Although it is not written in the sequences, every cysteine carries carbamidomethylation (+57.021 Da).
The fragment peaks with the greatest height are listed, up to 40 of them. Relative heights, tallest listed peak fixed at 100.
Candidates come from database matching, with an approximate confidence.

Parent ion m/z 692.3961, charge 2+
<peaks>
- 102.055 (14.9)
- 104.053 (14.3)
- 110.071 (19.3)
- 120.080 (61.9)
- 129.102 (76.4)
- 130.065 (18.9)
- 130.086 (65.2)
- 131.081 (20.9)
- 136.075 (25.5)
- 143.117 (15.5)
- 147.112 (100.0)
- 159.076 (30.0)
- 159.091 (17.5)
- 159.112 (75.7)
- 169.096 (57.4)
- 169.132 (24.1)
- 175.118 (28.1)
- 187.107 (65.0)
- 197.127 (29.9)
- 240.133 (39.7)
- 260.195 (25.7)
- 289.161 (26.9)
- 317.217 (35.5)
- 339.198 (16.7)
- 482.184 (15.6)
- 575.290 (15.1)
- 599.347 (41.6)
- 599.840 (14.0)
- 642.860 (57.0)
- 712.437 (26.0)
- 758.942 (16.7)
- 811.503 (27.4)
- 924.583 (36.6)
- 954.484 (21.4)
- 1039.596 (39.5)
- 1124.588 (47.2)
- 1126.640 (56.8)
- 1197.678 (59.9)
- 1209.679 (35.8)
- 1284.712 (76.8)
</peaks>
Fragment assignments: nothing assigned
Best match: unassigned
Neutral mass: 1382.778 Da

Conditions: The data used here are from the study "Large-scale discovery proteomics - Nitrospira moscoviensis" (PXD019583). Sample source (organism): Nitrospira moscoviensis. Conditions of this sample: run type: fraction series; strain: M-1; genome: NZ_CP011801.1; material: cells; medium: NOB mineral salts medium with nitrite; setting: membrane bioreactor, steady state; extract: soluble protein fraction, high pH reversed-phase fractionated; fraction: high pH fraction 8. Digestion was done with trypsin. Instrument of acquisition: Q Exactive.